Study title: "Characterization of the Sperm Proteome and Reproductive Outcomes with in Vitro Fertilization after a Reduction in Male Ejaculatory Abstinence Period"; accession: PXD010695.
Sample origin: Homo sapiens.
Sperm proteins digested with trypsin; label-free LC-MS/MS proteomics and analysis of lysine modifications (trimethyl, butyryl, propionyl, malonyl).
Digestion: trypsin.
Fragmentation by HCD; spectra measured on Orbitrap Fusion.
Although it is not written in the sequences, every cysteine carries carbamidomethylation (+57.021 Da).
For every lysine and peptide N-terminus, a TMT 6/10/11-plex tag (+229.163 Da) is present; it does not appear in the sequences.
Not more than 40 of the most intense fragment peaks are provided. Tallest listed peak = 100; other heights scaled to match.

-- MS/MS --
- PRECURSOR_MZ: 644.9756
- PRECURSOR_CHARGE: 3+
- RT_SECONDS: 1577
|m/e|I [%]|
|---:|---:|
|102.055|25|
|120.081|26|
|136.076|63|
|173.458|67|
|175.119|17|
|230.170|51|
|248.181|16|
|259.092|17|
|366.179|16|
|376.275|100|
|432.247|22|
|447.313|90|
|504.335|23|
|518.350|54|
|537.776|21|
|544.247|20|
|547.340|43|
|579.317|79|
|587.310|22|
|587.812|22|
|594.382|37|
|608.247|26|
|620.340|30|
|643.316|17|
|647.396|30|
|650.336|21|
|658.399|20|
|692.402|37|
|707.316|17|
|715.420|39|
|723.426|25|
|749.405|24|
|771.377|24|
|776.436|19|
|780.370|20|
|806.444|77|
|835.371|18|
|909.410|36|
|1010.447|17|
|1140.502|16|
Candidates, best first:
  AMFINYEQVNM[Oxidation]GDR | 0.99
PTMs: oxidation on M11; Formula: C80[13C]4H130N21[15N]O26S2; Precursor neutral mass: 1931.905 Da; Order taken from the database: A1-M2, Y6-E7, N10-D13
Fragment matches:
* 175.119 = y(1)
* 608.247 = y(5)
* 707.316 = y(6)
* 835.371 = y(7)
* 432.247 = b(2)
* 579.317 = b(3)
* 692.402 = b(4)
* 806.444 = b(5)
* 544.247 = y(5)-64
* 643.316 = y(6)-64
* 771.377 = y(7)-64
* 102.055 = E immonium
* 120.081 = F immonium
* 136.076 = Y immonium
* 230.170 = intact tag